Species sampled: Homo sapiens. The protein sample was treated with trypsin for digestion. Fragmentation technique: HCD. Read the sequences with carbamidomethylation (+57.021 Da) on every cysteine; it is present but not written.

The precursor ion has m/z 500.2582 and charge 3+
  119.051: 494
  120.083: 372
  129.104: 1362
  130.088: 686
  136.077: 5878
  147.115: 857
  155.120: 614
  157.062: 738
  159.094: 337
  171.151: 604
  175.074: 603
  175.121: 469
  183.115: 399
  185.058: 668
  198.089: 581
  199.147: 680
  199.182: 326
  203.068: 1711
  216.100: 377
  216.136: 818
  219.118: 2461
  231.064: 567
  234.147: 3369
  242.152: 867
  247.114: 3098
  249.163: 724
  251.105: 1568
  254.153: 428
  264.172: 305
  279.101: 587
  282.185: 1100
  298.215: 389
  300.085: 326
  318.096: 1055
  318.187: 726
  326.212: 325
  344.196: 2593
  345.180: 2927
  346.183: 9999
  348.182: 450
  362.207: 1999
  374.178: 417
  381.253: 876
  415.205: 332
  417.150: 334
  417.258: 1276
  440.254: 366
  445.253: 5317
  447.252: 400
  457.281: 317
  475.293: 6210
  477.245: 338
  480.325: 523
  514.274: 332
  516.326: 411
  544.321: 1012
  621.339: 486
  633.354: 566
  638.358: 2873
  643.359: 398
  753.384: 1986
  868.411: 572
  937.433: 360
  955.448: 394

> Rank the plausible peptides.
M[Oxidation]VVVVSDDYLQSK (confidence 0.99)

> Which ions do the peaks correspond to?
y1-H2O = 129.104 | y1-NH3 = 130.088 | immonium Y = 136.077 | y1 = 147.115 | internal VV-CO = 171.151 | internal SD-CO = 175.074 | b2-CH4SO = 183.115 | internal SD-H2O = 185.058 | internal QS-H2O = 198.089 | internal VV = 199.147 | internal SD = 203.068 | internal QS = 216.100 | y2-H2O = 216.136 | a2 = 219.118 | internal DD = 231.064 | y2 = 234.147 | internal LQ = 242.152 | b2 = 247.114 | internal DY-CO = 251.105 | internal DY = 279.101 | b3-CH4SO = 282.185 | internal VVV = 298.215 | internal SDD-H2O = 300.085 | internal SDD = 318.096 | a3 = 318.187 | y3-H2O = 344.196 | y3-NH3 = 345.180 | b3 = 346.183 | y3 = 362.207 | b4-CH4SO = 381.253 | a4 = 417.258 | b4 = 445.253 | y4-H2O = 457.281 | y4 = 475.293 | b5-CH4SO = 480.325 | a5 = 516.326 | b5 = 544.321 | y5 = 638.358 | y6 = 753.384 | y7 = 868.411 | y8-H2O = 937.433 | y8 = 955.448

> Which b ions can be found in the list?
b2, b3, b4 and b5.